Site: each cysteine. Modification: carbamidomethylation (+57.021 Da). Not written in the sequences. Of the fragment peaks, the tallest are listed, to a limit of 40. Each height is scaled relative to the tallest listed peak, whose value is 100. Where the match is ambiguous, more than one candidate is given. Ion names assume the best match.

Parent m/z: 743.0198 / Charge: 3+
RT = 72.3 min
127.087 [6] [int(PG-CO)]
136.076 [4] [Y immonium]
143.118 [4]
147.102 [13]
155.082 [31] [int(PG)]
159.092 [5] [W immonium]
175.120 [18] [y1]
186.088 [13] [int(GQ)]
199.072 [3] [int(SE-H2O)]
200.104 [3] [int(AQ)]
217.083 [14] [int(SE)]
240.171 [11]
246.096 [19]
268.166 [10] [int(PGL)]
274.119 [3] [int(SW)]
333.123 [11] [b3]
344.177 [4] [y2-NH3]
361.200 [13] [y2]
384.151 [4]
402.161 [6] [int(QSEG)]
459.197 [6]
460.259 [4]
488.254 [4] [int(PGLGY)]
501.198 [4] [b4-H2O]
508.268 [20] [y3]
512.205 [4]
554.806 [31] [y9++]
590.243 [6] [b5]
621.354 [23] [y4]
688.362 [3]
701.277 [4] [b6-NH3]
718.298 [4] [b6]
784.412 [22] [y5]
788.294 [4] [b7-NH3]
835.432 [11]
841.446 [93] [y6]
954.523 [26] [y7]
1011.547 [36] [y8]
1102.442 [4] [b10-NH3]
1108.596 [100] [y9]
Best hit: MNSWAQSEGQPGLGYIFWR, probability 99%
Mods: none
Precursor error: +2.7 ppm
Share of listed intensity explained: 87%
Backbone bonds with an ion: 12 of 18
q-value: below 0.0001
Source protein: Aspartate--tRNA(Asp/Asn) ligase (aspS, Q57DZ8)
Protein positions: 343-361
Organism: Brucella abortus
Precursor neutral mass: 2226.038 Da
Order not shown by the fragments: M1-S3, W4-A5, S7-Q10

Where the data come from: The biological material was derived from Brucella abortus. Sample conditions: strain: 104-M; material: cells. Proteolysis: trypsin. MS used: Q Exactive.